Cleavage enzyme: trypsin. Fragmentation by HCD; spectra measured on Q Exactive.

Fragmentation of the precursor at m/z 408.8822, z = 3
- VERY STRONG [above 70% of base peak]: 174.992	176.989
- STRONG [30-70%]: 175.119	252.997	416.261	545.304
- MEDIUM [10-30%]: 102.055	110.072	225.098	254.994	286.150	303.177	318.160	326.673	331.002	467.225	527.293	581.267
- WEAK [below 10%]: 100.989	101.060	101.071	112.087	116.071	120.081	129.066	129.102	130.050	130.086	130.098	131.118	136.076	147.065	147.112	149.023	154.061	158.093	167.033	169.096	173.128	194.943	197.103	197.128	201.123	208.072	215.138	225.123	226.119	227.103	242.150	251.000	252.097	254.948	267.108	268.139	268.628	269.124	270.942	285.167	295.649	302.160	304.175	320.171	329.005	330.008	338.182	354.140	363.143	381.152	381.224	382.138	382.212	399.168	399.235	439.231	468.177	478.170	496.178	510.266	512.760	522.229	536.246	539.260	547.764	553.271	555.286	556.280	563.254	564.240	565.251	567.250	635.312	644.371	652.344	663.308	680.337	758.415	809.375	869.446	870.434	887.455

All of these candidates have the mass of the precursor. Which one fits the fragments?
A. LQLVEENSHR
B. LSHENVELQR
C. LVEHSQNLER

Answer: B (LSHENVELQR). Matching the b and y ions to the spectrum gives 3 for A, 15 for B and 2 for C.

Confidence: firm, 99%
Fragment assignments: y1 (175.12), y2 (303.18), y3 (416.26), y4 (545.30), y5 (644.37), y6 (758.42), y7 (887.46), y8²⁺ (512.76), y9²⁺ (556.28), b2 (201.12), b3 (338.18), b4 (467.23), b5 (581.27), b6 (680.34), b7 (809.38), y1-NH3 (158.09), y2-H2O (285.17), y2-NH3 (286.15), y3-NH3 (399.24), y4-H2O (527.29), y7-H2O (869.45), y7-NH3 (870.43), y9-NH3²⁺ (547.76), b3-H2O (320.17), b5-H2O (563.25), b5-NH3 (564.24), b6-NH3 (663.31), a2 (173.13), a4 (439.23), a5 (553.27), a6 (652.34), int(SHE) (354.14), int(HEN-H2O) (363.14), int(HEN) (381.15), immonium Q (101.07), immonium E (102.06), immonium H (110.07), immonium R-NH3 (112.09)